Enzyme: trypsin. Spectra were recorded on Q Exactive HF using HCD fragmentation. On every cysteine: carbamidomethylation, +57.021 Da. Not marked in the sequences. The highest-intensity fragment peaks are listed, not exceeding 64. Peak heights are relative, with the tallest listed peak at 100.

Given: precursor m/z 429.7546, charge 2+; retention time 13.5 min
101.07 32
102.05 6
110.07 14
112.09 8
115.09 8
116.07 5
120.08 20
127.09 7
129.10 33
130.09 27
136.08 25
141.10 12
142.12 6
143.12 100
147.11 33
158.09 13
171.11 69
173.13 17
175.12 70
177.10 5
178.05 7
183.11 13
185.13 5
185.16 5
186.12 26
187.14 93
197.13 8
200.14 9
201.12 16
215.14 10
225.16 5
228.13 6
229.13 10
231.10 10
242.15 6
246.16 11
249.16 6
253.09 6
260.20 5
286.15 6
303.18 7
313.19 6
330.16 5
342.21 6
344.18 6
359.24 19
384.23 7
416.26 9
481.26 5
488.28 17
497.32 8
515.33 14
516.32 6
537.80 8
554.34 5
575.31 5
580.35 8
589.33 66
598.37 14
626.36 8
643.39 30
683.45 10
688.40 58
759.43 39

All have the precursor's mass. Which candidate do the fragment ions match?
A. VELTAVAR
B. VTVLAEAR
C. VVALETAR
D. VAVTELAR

D. b and y ions matched to peaks: 4 for A, 4 for B, 4 for C and 8 for D.

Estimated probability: 99%
Fragment ions: {"102.05": "immonium E", "112.09": "immonium R-NH3", "143.12": "a2", "158.09": "y1-NH3", "171.11": "b2", "173.13": "VT-CO internal", "175.12": "y1", "183.11": "VT-H2O internal", "185.13": "LA internal", "201.12": "VT internal", "229.13": "y2-NH3", "231.10": "TE internal", "246.16": "y2", "330.16": "VTE internal", "342.21": "y3-NH3", "344.18": "TEL internal", "359.24": "y3", "488.28": "y4", "589.33": "y5", "688.40": "y6", "759.43": "y7"}